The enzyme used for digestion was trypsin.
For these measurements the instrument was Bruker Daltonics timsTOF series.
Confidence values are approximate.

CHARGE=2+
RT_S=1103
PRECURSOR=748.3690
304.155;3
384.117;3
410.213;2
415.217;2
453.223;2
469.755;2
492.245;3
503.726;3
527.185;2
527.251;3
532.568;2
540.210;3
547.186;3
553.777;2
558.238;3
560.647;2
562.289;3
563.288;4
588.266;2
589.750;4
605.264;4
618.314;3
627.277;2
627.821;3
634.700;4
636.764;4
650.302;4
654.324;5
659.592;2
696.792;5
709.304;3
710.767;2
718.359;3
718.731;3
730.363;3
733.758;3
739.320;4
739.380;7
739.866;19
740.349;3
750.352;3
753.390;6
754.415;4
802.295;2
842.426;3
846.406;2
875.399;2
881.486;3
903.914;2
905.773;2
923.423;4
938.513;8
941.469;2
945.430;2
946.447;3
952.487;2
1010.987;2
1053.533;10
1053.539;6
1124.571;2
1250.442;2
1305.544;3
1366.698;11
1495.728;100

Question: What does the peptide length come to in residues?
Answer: It has 14 residues.

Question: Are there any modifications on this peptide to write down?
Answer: Yes. Mods: deamidation on N5.

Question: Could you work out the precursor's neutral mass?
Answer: The neutral mass is 1494.723 Da, from (m/z − 1.00728) × 2.

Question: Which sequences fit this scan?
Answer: ELEAN[+0.9840]GKVGATYSR
Probability correct: 99%
Runners-up: -

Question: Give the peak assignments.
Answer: 469.76 (y9++), 558.24 (b5), 654.32 (y6), 739.87 (precursor-NH3++), 753.39 (y7), 842.43 (b8), 881.49 (y8), 938.51 (y9), 1053.53 (y10), 1124.57 (y11), 1366.70 (y13)

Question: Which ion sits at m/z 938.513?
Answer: At m/z 938.513 the ion is y9, which denotes the last 9 residues (GKVGATYSR), charge 1+.

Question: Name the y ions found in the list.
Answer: y6, y7, y8, y9, y10, y11 and y13.

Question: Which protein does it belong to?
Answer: DNA-directed RNA polymerase subunit beta' (rpoC, P0A8T8, Escherichia coli), residues 1291 to 1304.